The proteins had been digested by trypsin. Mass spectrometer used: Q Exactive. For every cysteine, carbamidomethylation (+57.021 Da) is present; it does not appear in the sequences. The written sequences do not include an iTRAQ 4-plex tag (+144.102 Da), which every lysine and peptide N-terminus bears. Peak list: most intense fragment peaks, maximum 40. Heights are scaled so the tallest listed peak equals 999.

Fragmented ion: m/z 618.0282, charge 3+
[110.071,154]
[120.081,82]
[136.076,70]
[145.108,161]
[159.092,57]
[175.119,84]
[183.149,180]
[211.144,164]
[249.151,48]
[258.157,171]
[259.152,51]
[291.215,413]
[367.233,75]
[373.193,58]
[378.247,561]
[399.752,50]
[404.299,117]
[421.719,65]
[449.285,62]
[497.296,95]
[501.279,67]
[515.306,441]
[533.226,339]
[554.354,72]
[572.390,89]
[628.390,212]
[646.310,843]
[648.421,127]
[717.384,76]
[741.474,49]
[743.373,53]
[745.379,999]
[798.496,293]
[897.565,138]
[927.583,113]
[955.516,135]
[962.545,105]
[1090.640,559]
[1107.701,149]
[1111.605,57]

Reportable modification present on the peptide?
No.

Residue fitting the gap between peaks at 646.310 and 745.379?
Subtraction gives 99.069, which matches the residue mass of valine (V) (99.068).

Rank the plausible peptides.
NCGGLVPLVGLLHSK [0.99]

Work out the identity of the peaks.
291.215 is y1; 378.247 is y2; 515.306 is y3; 258.157 is y3^2+; 628.390 is y4; 741.474 is y5; 798.496 is y6; 399.752 is y6^2+; 897.565 is y7; 449.285 is y7^2+; 1107.701 is y9; 554.354 is y9^2+; 259.152 is b1; 533.226 is b4; 646.310 is b5; 745.379 is b6; 955.516 is b8; 1111.605 is b10; 497.296 is y3-H2O; 249.151 is y3-H2O^2+; 717.384 is a6; 183.149 is int. PL-CO; 211.144 is int. PL; 367.233 is int. GLVP; 110.071 is imm(H); 145.108 is intact tag

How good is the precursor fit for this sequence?
Expected m/z 618.0287; deviation -0.9 ppm.

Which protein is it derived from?
Armadillo repeat-containing protein 3 (Armc3, A2AU72), residues 478 to 492.

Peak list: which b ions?
b1, b4, b5, b6, b8 and b10.

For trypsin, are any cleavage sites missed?
Zero.